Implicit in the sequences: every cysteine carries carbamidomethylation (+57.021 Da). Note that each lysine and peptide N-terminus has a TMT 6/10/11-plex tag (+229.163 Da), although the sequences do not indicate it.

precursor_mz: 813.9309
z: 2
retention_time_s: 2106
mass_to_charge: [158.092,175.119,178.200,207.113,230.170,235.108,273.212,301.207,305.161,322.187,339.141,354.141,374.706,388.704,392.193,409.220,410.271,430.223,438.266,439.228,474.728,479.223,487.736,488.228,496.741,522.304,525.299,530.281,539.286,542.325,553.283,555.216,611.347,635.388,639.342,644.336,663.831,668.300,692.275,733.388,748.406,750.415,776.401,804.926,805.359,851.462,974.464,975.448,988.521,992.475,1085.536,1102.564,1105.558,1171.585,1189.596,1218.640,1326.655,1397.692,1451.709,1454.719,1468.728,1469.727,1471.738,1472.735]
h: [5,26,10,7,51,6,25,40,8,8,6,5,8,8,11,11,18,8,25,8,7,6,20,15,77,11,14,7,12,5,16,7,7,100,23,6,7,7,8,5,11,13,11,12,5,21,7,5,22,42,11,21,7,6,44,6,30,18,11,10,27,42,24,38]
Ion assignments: 635.39 y5, 496.74 b7^2, 230.17 cleaved tag, 1189.60 y10, 992.48 b7, 301.21 b1, 1326.66 y11, 175.12 y1, 273.21 a1, 438.27 b2, 639.34 b4, 988.52 y8, 851.46 y7, 1102.56 y9, 487.74 b7-H2O^2, 410.27 a2, 553.28 b8^2, 488.23 b7-NH3^2, 525.30 b3, 750.42 y6, 804.93 precursor-H2O^2, 392.19 y3-NH3, 409.22 y3, 776.40 b5, 522.30 y4, 1085.54 y9-NH3, 748.41 a5, 322.19 y2, 439.23 b6^2, 430.22 b6-H2O^2, 305.16 y2-NH3, 1105.56 b8, 663.83 y11^2, 207.11 internal SF-CO, 974.46 b7-H2O, 611.35 a4, 1171.59 y10-H2O, 644.34 b10-H2O^2, 1218.64 b9, 235.11 internal SF, 339.14 internal HSN, 354.14 internal HTD, 733.39 y6-NH3, 158.09 y1-NH3, 975.45 b7-NH3
ID: AHSNHTDIISFR
Match probability: 99%
Chemical formula: C68[13C]4H112N21[15N]O21
Theoretical neutral mass: 1625.8477 Da
Error: -0.3 ppm
Intensity explained: 76%
Backbone bonds with an ion: 11 of 11
Organism: Mus musculus
Precursor neutral mass: 1625.847 Da
Order taken from the database: none

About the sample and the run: The sample material stems from Mus musculus. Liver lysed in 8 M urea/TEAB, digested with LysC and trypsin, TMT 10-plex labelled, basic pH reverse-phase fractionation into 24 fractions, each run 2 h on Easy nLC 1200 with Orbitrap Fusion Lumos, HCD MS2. Digestion was done with trypsin. The peptide ions were fragmented by HCD; the mass spectrometer was Orbitrap Fusion Lumos.